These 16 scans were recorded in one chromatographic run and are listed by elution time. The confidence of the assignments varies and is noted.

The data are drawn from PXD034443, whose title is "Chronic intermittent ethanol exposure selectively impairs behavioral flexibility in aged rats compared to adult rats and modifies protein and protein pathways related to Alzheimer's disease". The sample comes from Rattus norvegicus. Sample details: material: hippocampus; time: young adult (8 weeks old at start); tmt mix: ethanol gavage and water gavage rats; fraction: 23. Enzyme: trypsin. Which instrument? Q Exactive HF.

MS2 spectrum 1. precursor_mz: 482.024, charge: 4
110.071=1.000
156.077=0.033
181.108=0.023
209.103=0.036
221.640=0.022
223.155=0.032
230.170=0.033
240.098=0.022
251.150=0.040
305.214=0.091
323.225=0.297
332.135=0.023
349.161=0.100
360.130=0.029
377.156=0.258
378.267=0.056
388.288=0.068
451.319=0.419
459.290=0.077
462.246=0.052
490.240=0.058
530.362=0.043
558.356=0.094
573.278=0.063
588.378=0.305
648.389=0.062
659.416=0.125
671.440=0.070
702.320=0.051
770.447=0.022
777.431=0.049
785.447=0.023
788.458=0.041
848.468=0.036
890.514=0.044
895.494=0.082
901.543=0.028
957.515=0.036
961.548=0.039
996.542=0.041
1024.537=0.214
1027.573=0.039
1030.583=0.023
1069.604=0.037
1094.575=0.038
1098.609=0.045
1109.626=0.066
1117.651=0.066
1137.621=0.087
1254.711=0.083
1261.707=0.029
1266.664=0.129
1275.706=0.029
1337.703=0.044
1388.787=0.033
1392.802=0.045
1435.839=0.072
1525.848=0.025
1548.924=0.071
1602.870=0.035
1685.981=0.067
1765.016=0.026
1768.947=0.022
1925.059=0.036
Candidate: (tmtpro)-Q(-nh3)QHLTELEAHK(tmtpro)
Match probability: 35%
Competing matches: (tmtpro)-QQ(-nh3)HLTELEAHK(tmtpro) (35%)
Peak labels for the first candidate:
m/z 451.319: y1
m/z 588.378: y2
m/z 659.416: y3
m/z 788.458: y4
m/z 901.543: y5
m/z 1030.583: y6
m/z 895.494: b5
m/z 1024.537: b6
m/z 1137.621: b7
m/z 1266.664: b8
m/z 1337.703: b9
m/z 770.447: y4-H2O
m/z 996.542: a6
m/z 1109.626: a7
m/z 181.108: internal AH-CO
m/z 209.103: internal AH
m/z 223.155: internal HL-CO
m/z 251.150: internal HL
m/z 110.071: Imm-H
m/z 305.214: cleaved tag

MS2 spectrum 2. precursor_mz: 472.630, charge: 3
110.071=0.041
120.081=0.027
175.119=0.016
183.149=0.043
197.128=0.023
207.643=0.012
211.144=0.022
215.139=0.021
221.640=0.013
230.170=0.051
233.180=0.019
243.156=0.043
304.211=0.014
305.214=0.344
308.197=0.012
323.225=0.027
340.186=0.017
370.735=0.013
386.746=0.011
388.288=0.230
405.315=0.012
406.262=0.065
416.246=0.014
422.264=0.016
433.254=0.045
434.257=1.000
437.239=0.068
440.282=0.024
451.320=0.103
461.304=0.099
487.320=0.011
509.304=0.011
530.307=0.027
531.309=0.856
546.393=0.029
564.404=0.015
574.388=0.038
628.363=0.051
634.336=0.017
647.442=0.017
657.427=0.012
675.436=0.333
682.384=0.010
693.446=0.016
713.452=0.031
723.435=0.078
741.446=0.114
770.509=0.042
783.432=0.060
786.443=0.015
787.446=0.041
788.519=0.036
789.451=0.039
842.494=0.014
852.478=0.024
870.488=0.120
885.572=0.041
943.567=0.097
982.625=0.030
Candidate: (tmtpro)-EPPLE(-h2o)LK(tmtpro)
Match probability: 85%
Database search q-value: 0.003
Order not fixed by the main ion series: none
Peak labels:
m/z 451.320: y1
m/z 564.404: y2
m/z 675.436: y3
m/z 788.519: y4
m/z 885.572: y5
m/z 982.625: y6
m/z 434.257: b1
m/z 531.309: b2
m/z 628.363: b3
m/z 741.446: b4
m/z 852.478: b5
m/z 546.393: y2-H2O
m/z 657.427: y3-H2O
m/z 770.509: y4-H2O
m/z 723.435: b4-H2O
m/z 406.262: a1
m/z 713.452: a4
m/z 183.149: internal PL-CO
m/z 211.144: internal PL
m/z 308.197: internal PPL
m/z 305.214: cleaved tag

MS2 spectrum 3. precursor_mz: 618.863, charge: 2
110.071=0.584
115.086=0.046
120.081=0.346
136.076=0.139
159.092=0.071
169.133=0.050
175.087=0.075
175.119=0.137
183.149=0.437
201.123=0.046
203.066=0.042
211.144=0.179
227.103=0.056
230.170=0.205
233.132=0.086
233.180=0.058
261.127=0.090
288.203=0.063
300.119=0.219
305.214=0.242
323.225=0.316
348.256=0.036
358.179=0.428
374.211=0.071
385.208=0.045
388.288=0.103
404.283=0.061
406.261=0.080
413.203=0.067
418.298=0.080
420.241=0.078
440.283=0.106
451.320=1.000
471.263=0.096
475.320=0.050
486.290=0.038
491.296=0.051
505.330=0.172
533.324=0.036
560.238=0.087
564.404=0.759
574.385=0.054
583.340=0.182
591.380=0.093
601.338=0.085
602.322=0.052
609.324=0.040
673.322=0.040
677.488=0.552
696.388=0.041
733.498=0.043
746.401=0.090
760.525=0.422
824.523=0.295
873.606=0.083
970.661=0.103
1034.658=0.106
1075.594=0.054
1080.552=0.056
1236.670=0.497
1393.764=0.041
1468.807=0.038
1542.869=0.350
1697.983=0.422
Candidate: SDPIM(ox)LLK(tmtpro)
Match probability: 99%
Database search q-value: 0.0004
Order not fixed by the main ion series: S1-D2
Peak labels:
m/z 451.320: y1
m/z 564.404: y2
m/z 677.488: y3
m/z 824.523: y4
m/z 1034.658: y6
m/z 203.066: b2
m/z 300.119: b3
m/z 413.203: b4
m/z 560.238: b5
m/z 673.322: b6
m/z 760.525: y4-CH4SO
m/z 873.606: y5-CH4SO
m/z 970.661: y6-CH4SO
m/z 609.324: b6-CH4SO
m/z 385.208: a4
m/z 358.179: internal PIM(ox)
m/z 374.211: internal IM(ox)L
m/z 471.263: internal PIM(ox)L
m/z 305.214: cleaved tag

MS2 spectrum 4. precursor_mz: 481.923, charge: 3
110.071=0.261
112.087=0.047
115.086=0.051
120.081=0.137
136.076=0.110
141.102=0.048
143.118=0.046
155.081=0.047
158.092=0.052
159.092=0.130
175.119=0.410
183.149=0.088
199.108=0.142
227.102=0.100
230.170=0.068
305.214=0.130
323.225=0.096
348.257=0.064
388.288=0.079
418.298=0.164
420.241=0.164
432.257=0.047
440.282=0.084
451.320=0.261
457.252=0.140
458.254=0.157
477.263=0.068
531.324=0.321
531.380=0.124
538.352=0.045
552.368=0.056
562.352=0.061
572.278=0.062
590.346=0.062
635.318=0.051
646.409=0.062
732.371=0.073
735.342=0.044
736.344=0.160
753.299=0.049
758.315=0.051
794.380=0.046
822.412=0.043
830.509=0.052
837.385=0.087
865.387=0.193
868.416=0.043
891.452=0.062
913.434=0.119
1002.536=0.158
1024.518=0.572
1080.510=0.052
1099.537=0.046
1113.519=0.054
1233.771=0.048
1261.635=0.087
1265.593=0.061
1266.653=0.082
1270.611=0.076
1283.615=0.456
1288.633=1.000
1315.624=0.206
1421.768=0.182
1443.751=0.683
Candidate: (tmtpro)-DGIWDVSVAR, carrying a sodium ion in place of a proton (+21.982 Da) at an undetermined site
Match probability: 90%
Peak labels:
m/z 175.119: y1
m/z 432.257: y4
m/z 531.324: y5
m/z 1024.518: y9
m/z 420.241: b1
m/z 477.263: b2
m/z 590.346: b3
m/z 913.434: b5
m/z 1099.537: b7
m/z 158.092: y1-NH3
m/z 837.385: y7-NH3
m/z 562.352: a3
m/z 1443.751: parent
m/z 112.087: Imm-R-NH3
m/z 159.092: Imm-W
m/z 305.214: cleaved tag

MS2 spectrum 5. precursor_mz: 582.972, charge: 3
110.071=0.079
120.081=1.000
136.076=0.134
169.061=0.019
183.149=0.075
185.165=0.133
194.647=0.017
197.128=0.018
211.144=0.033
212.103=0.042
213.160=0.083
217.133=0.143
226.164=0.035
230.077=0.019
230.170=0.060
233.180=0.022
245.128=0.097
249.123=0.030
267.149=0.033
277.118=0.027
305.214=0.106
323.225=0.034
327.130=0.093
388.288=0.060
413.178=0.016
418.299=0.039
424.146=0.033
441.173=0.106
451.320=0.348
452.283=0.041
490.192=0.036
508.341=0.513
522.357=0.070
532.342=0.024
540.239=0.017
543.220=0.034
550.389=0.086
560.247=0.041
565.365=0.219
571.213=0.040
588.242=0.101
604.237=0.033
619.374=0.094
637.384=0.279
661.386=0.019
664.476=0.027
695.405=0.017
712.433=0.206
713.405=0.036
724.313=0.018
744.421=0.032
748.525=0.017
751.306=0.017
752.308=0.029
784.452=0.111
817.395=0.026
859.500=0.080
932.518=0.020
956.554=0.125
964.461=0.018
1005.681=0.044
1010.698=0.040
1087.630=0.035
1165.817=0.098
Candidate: VLYPNDNFFEGK(tmtpro)
Match probability: 75%
Peak labels:
m/z 451.320: y1
m/z 226.164: y1(2+)
m/z 508.341: y2
m/z 637.384: y3
m/z 784.452: y4
m/z 213.160: b2
m/z 619.374: y3-H2O
m/z 185.165: a2
m/z 212.103: internal PN
m/z 230.077: internal ND
m/z 249.123: internal FE-CO
m/z 277.118: internal FE
m/z 327.130: internal PND
m/z 441.173: internal PNDN
m/z 490.192: internal YPND
m/z 588.242: internal PNDNF
m/z 120.081: Imm-F
m/z 136.076: Imm-Y
m/z 305.214: cleaved tag

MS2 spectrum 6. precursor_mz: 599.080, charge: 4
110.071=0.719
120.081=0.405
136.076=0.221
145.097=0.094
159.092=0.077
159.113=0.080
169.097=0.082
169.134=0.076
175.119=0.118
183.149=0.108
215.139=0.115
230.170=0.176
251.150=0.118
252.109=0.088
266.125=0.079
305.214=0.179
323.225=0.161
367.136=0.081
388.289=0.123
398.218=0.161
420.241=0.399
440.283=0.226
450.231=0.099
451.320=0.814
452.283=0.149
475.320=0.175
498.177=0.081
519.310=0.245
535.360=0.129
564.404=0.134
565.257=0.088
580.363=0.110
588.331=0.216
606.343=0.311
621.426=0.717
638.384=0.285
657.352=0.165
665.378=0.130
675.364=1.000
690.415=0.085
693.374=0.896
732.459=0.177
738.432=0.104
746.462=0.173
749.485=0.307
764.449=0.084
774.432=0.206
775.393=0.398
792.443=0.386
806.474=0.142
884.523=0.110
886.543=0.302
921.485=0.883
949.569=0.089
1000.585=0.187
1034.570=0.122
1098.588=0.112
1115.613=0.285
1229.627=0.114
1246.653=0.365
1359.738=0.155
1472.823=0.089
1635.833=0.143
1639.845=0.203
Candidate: (tmtpro)-DVSSVELLMN(deam)NHQGIK(tmtpro)
Match probability: 65%
Competing matches: (tmtpro)-DVSSVELLMNN(deam)HQGIK(tmtpro) (35%)
Peak labels for the first candidate:
m/z 451.320: y1
m/z 564.404: y2
m/z 621.426: y3
m/z 749.485: y4
m/z 886.543: y5
m/z 1000.585: y6
m/z 1115.613: y7
m/z 1246.653: y8
m/z 1359.738: y9
m/z 1472.823: y10
m/z 420.241: b1
m/z 519.310: b2
m/z 606.343: b3
m/z 693.374: b4
m/z 792.443: b5
m/z 921.485: b6
m/z 1034.570: b7
m/z 732.459: y4-NH3
m/z 1098.588: y7-NH3
m/z 1229.627: y8-NH3
m/z 588.331: b3-H2O
m/z 675.364: b4-H2O
m/z 774.432: b5-H2O
m/z 665.378: a4
m/z 764.449: a5
m/z 252.109: internal NH
m/z 266.125: internal HQ
m/z 367.136: internal N(deam)NH
m/z 498.177: internal MN(deam)NH
m/z 110.071: Imm-H
m/z 305.214: cleaved tag

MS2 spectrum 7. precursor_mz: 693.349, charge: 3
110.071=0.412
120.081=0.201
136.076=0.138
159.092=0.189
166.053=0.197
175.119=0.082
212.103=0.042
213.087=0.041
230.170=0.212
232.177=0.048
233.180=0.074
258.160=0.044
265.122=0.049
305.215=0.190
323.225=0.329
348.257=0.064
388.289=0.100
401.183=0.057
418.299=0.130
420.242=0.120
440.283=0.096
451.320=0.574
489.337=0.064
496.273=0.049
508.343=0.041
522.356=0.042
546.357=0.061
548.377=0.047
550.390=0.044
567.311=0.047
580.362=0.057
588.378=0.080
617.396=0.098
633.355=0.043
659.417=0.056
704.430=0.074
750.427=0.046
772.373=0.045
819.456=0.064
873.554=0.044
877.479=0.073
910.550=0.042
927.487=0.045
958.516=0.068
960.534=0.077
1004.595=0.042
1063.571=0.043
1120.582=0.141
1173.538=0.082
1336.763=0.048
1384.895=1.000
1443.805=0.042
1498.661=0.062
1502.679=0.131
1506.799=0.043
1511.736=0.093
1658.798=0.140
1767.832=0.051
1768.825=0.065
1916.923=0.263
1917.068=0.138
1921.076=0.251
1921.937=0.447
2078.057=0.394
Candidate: (tmtpro)-DFPGLSDDYYGAK(tmtpro) + a sodium ion in place of a proton (+21.982 Da) (site open)
Match probability: 40%
Peak labels:
m/z 451.320: y1
m/z 522.356: y2
m/z 1511.736: y11
m/z 1658.798: y12
m/z 420.242: b1
m/z 567.311: b2
m/z 1173.538: b8
m/z 120.081: Imm-F
m/z 136.076: Imm-Y
m/z 305.215: cleaved tag

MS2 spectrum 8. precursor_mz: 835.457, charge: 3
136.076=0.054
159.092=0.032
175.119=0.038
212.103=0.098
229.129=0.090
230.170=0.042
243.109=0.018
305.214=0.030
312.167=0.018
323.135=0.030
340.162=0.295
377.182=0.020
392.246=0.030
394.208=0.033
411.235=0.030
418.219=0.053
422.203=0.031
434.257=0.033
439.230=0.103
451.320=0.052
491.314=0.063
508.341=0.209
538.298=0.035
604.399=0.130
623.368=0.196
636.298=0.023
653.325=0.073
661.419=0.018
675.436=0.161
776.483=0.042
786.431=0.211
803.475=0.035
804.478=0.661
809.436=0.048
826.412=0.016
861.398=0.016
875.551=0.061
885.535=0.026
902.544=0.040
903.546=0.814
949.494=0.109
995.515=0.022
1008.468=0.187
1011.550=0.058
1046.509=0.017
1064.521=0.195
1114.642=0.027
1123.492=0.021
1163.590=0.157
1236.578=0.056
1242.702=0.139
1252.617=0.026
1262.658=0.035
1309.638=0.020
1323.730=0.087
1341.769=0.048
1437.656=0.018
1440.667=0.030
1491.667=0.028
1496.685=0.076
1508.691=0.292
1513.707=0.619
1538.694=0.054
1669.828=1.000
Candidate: (tmtpro)-SVLAEVPNQVVDYYN(deam)GK(tmtpro)
Match probability: 99%
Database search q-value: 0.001
Order not fixed by the main ion series: P7-N8
Peak labels:
m/z 451.320: y1
m/z 508.341: y2
m/z 623.368: y3
m/z 786.431: y4
m/z 949.494: y5
m/z 1064.521: y6
m/z 1163.590: y7
m/z 1262.658: y8
m/z 392.246: b1
m/z 491.314: b2
m/z 604.399: b3
m/z 675.436: b4
m/z 804.478: b5
m/z 903.546: b6
m/z 1114.642: b8
m/z 1242.702: b9
m/z 1341.769: b10
m/z 1046.509: y6-H2O
m/z 885.535: b6-H2O
m/z 776.483: a5
m/z 875.551: a6
m/z 212.103: internal PN
m/z 243.109: internal NQ
m/z 340.162: internal PNQ
m/z 439.230: internal VPNQ
m/z 538.298: internal PNQVV
m/z 653.325: internal PNQVVD
m/z 136.076: Imm-Y
m/z 305.214: cleaved tag

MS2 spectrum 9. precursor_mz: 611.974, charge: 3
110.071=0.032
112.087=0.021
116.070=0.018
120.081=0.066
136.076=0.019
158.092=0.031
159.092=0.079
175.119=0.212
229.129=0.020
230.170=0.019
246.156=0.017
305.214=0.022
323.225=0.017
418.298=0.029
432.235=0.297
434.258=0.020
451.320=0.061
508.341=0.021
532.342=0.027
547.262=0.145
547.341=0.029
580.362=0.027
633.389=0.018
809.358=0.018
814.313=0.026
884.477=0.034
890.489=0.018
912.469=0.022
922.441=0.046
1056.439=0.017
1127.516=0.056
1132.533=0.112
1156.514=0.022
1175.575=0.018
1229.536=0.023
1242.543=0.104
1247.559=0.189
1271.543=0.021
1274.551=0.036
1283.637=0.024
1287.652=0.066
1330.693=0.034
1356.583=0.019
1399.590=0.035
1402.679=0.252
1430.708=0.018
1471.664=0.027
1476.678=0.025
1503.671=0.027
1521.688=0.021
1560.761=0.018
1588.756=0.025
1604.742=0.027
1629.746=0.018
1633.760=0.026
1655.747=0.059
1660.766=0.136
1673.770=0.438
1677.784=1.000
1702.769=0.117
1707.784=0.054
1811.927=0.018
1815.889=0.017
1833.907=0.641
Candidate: (tmtpro)-LNTQEIFDDWAR with a sodium ion in place of a proton (+21.982 Da); the site is not settled
Match probability: 90%
Peak labels:
m/z 175.119: y1
m/z 246.156: y2
m/z 432.235: y3
m/z 547.262: y4
m/z 809.358: y6
m/z 922.441: y7
m/z 418.298: b1
m/z 532.342: b2
m/z 633.389: b3
m/z 912.469: b5
m/z 1287.652: b8
m/z 1402.679: b9
m/z 1588.756: b10
m/z 158.092: y1-NH3
m/z 229.129: y2-NH3
m/z 1056.439: y8-NH3
m/z 1399.590: y11-NH3
m/z 884.477: a5
m/z 1560.761: a10
m/z 1833.907: parent
m/z 112.087: Imm-R-NH3
m/z 120.081: Imm-F
m/z 159.092: Imm-W
m/z 305.214: cleaved tag

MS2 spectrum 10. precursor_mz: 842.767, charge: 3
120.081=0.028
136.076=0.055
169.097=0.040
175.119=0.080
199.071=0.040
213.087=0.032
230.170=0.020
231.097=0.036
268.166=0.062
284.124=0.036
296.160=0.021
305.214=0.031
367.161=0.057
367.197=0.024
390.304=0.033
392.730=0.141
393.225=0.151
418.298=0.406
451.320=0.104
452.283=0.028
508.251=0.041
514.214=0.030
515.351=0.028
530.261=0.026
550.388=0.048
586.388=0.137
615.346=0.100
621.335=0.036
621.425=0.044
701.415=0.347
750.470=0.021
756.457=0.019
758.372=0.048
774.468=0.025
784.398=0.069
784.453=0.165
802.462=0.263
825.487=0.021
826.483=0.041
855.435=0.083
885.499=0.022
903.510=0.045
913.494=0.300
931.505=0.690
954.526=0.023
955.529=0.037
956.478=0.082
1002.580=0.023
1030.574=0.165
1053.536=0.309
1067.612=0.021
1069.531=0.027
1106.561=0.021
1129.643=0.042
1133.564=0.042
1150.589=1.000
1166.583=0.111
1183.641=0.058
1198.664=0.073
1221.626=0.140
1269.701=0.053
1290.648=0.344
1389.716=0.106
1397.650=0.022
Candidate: (tmtpro)-LPADTEVVC(cam)AP(ox)PTAYIDFAR
Match probability: 20%
Competing matches: (tmtpro)-LPADTEVVC(cam)APP(ox)TAYIDFAR (5%)
Peak labels for the first candidate:
m/z 175.119: y1
m/z 393.225: y3
m/z 508.251: y4
m/z 621.335: y5
m/z 784.398: y6
m/z 855.435: y7
m/z 956.478: y8
m/z 1053.536: y9
m/z 1166.583: y10
m/z 1397.650: y12
m/z 418.298: b1
m/z 515.351: b2
m/z 586.388: b3
m/z 701.415: b4
m/z 802.462: b5
m/z 931.505: b6
m/z 1030.574: b7
m/z 1129.643: b8
m/z 784.453: b5-H2O
m/z 913.494: b6-H2O
m/z 390.304: a1
m/z 774.468: a5
m/z 903.510: a6
m/z 1002.580: a7
m/z 169.097: internal PA
m/z 213.087: internal TE-H2O
m/z 231.097: internal TE
m/z 284.124: internal PAD
m/z 514.214: internal PADTE
m/z 120.081: Imm-F
m/z 136.076: Imm-Y
m/z 305.214: cleaved tag

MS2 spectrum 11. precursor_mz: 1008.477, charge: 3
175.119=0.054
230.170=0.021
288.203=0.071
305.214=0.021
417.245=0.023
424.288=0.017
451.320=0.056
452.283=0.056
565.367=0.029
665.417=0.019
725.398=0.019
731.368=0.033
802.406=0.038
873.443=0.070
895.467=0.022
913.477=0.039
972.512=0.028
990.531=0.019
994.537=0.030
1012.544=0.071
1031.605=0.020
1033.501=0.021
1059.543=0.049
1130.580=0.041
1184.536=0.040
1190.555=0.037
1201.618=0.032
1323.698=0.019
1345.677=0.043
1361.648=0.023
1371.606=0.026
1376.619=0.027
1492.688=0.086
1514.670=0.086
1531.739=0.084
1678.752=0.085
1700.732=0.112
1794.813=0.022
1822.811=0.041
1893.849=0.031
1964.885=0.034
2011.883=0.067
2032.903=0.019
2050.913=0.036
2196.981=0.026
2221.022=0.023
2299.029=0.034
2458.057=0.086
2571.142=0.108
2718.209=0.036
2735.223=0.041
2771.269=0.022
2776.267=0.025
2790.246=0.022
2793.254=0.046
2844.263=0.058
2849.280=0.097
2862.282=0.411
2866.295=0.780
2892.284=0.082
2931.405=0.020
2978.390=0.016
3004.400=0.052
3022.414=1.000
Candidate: (tmtpro)-FIC(cam)TSVPVDADMC(cam)AASVAAGGAEELR, carrying a sodium ion in place of a proton (+21.982 Da) at an undetermined site
Match probability: 90%
Peak labels:
m/z 175.119: y1
m/z 288.203: y2
m/z 417.245: y3
m/z 731.368: y7
m/z 802.406: y8
m/z 873.443: y9
m/z 972.512: y10
m/z 1059.543: y11
m/z 1130.580: y12
m/z 1201.618: y13
m/z 1361.648: y14
m/z 1492.688: y15
m/z 1678.752: y17
m/z 2011.883: y20
m/z 2299.029: y23
m/z 452.283: b1
m/z 565.367: b2
m/z 725.398: b3
m/z 913.477: b5
m/z 1012.544: b6
m/z 1345.677: b9
m/z 1531.739: b11
m/z 1822.811: b13
m/z 1893.849: b14
m/z 1964.885: b15
m/z 895.467: b5-H2O
m/z 994.537: b6-H2O
m/z 2718.209: b24-H2O
m/z 424.288: a1
m/z 1794.813: a13
m/z 305.214: cleaved tag

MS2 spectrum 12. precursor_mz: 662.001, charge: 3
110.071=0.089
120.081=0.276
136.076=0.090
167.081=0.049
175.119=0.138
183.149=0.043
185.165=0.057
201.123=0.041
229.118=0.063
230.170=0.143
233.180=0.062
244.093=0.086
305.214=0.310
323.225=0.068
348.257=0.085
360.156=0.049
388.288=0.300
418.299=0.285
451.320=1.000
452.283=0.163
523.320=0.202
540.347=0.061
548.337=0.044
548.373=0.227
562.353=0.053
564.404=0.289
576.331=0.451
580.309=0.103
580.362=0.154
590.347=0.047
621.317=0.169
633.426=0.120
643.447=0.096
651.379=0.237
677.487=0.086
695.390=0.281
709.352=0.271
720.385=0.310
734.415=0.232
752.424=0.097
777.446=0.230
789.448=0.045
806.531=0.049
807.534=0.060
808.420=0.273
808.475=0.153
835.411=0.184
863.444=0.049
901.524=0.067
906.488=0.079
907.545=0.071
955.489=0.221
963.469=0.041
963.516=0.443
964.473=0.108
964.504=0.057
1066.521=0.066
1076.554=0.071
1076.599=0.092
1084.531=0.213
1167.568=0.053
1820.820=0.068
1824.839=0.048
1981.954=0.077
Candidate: (tmtpro)-FAQTM(ox)EFVEEYLR picked at isotope +1
Match probability: 99%
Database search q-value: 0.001
Order not fixed by the main ion series: E10-L12
Peak labels:
m/z 175.119: y1
m/z 580.309: y4
m/z 709.352: y5
m/z 808.420: y6
m/z 955.489: y7
m/z 1084.531: y8
m/z 452.283: b1
m/z 523.320: b2
m/z 651.379: b3
m/z 752.424: b4
m/z 1066.521: y8-H2O
m/z 1167.568: y9-CH4SO
m/z 734.415: b4-H2O
m/z 964.504: b6-CH4SO
m/z 120.081: Imm-F
m/z 136.076: Imm-Y
m/z 305.214: cleaved tag

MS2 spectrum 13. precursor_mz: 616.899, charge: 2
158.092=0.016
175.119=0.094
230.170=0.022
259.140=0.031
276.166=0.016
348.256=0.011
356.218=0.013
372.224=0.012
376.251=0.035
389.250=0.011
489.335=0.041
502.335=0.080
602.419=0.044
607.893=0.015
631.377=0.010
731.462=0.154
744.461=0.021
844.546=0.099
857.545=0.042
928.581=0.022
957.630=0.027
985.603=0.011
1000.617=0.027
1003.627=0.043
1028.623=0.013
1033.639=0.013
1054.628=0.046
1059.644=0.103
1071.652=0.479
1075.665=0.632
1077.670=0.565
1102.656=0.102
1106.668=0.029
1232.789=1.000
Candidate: (tmtpro)-ALLELLTR
Match probability: 90%
Order not fixed by the main ion series: none
Peak labels:
m/z 175.119: y1
m/z 276.166: y2
m/z 389.250: y3
m/z 502.335: y4
m/z 631.377: y5
m/z 744.461: y6
m/z 857.545: y7
m/z 376.251: b1
m/z 489.335: b2
m/z 602.419: b3
m/z 731.462: b4
m/z 844.546: b5
m/z 957.630: b6
m/z 158.092: y1-NH3
m/z 259.140: y2-NH3
m/z 372.224: y3-NH3
m/z 348.256: a1
m/z 607.893: parent-H2O(2+)
m/z 1232.789: parent

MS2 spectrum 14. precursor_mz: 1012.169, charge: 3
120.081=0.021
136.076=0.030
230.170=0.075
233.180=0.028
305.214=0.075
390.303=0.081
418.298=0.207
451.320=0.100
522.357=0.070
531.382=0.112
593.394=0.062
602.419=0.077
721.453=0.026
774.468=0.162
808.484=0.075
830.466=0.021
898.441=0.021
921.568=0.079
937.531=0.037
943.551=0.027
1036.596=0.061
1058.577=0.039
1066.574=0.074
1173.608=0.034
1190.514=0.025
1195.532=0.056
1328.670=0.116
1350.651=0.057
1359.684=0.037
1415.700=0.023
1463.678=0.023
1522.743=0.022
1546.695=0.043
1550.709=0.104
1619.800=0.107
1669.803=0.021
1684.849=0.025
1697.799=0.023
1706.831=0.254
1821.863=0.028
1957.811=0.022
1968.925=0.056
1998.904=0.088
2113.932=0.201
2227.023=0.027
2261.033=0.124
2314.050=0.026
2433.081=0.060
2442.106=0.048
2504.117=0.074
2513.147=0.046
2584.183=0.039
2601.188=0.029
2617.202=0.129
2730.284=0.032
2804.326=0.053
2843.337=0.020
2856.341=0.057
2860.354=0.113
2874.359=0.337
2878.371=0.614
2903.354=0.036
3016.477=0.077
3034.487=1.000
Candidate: no peptide assigned

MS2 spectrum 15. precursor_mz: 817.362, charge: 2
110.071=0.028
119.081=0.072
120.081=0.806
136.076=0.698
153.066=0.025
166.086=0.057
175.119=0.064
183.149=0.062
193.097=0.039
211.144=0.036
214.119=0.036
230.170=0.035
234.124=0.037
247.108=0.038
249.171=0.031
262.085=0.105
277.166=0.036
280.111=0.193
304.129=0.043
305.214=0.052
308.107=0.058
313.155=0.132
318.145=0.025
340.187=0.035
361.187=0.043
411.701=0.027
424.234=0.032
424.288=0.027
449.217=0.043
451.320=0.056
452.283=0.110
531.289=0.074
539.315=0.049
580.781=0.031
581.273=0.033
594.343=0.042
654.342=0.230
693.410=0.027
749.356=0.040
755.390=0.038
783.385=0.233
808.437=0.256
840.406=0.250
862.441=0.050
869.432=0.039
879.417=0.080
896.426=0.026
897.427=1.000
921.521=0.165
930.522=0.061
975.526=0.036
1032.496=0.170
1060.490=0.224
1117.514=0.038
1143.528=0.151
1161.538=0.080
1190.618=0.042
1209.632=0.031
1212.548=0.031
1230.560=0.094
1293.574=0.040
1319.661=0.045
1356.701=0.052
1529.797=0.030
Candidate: (tmtpro)-FSDEGGYTC(cam)FF
Match probability: 99%
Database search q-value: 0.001
Order not fixed by the main ion series: none
Peak labels:
m/z 166.086: y1
m/z 313.155: y2
m/z 452.283: b1
m/z 539.315: b2
m/z 654.342: b3
m/z 783.385: b4
m/z 840.406: b5
m/z 897.427: b6
m/z 1060.490: b7
m/z 1161.538: b8
m/z 879.417: b6-H2O
m/z 1143.528: b8-H2O
m/z 424.288: a1
m/z 755.390: a4
m/z 869.432: a6
m/z 1032.496: a7
m/z 262.085: internal TC(cam)
m/z 280.111: internal C(cam)F-CO
m/z 308.107: internal C(cam)F
m/z 120.081: Imm-F
m/z 136.076: Imm-Y
m/z 305.214: cleaved tag

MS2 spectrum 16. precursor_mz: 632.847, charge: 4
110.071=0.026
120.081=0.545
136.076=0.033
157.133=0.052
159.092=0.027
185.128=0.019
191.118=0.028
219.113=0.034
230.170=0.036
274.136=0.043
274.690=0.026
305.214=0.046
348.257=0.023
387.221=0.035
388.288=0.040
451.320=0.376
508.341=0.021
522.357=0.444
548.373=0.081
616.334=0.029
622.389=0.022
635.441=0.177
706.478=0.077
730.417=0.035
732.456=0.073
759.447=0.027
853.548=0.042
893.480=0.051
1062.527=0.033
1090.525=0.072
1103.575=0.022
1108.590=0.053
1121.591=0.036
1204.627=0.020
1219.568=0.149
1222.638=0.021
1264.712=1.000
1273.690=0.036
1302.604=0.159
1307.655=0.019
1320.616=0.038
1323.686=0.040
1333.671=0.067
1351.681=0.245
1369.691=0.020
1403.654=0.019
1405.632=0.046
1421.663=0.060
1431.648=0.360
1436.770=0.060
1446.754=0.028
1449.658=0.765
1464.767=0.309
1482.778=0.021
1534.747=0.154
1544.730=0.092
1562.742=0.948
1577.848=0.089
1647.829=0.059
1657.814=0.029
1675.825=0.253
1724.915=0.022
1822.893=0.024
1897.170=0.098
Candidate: (tmtpro)-ARES(ph)YVETELIFALAK(tmtpro)
Match probability: 98%
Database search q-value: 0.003
Order not fixed by the main ion series: A1-V6
Peak labels:
m/z 451.320: y1
m/z 522.357: y2
m/z 635.441: y3
m/z 706.478: y4
m/z 853.548: y5
m/z 1090.525: b6
m/z 1219.568: b7
m/z 1320.616: b8
m/z 1449.658: b9
m/z 1562.742: b10
m/z 1675.825: b11
m/z 1822.893: b12
m/z 730.417: b4-H3PO4
m/z 893.480: b5-H3PO4
m/z 1121.591: b7-H3PO4
m/z 1222.638: b8-H3PO4
m/z 1302.604: b8-H2O
m/z 1351.681: b9-H3PO4
m/z 1431.648: b9-H2O
m/z 1464.767: b10-H3PO4
m/z 1544.730: b10-H2O
m/z 1577.848: b11-H3PO4
m/z 1657.814: b11-H2O
m/z 1724.915: b12-H3PO4
m/z 348.257: a1
m/z 1062.527: a6
m/z 1421.663: a9
m/z 1534.747: a10
m/z 1647.829: a11
m/z 157.133: internal AL-CO
m/z 185.128: internal AL
m/z 191.118: internal FA-CO
m/z 219.113: internal FA
m/z 120.081: Imm-F
m/z 136.076: Imm-Y
m/z 305.214: cleaved tag